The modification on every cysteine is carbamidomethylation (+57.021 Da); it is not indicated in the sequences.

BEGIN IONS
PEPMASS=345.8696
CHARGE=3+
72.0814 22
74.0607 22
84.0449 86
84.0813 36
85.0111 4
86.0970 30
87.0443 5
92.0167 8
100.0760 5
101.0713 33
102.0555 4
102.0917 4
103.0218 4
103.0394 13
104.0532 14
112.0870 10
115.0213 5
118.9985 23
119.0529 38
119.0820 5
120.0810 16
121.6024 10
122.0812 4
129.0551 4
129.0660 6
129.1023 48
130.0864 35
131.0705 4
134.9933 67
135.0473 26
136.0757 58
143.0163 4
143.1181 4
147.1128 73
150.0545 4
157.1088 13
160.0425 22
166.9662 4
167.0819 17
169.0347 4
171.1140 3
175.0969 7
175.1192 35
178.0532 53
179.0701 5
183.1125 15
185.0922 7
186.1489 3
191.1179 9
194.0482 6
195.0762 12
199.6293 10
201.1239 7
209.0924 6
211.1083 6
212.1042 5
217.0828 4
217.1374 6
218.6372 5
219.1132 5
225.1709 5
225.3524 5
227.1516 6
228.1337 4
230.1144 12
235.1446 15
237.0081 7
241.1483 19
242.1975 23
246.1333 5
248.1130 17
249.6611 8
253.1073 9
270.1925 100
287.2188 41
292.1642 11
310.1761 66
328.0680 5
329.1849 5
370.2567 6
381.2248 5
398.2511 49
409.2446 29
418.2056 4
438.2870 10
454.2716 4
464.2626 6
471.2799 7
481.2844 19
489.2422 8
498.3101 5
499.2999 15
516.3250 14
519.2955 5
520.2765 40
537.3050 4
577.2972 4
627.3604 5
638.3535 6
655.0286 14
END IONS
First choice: RLQTQVYK
Probability: 99%
Share of listed intensity explained: 54%
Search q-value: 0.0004
Measured neutral mass: 1034.587 Da
Order not fixed by the main ion series: R1-L2
Assigned peaks: 72.0814 imm V; 74.0607 y1++; 84.0449 imm Q-NH3; 84.0813 imm K-NH3; 86.0970 imm L/I; 101.0713 imm Q; 112.0870 imm R-NH3; 129.1023 y1-H2O; 130.0864 y1-NH3; 136.0757 imm Y; 147.1128 y1; 191.1179 b3-NH3++; 199.6293 b3++; 241.1483 b4-H2O++; 242.1975 a2; 270.1925 b2; 292.1642 y2-H2O; 310.1761 y2; 329.1849 int TQV; 370.2567 a3; 381.2248 b3-NH3; 398.2511 b3; 409.2446 y3; 481.2844 b4-H2O; 499.2999 b4; 519.2955 y4-H2O; 520.2765 y4-NH3; 537.3050 y4; 627.3604 b5; 638.3535 y5

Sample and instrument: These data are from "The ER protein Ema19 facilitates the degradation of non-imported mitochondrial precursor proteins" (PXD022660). The study covers Chlamydomonas reinhardtii and Saccharomyces cerevisiae. Enzyme used for proteolysis: trypsin. Which instrument? Q Exactive HF. The software merged each recognised isotope cluster into one peak at charge 1.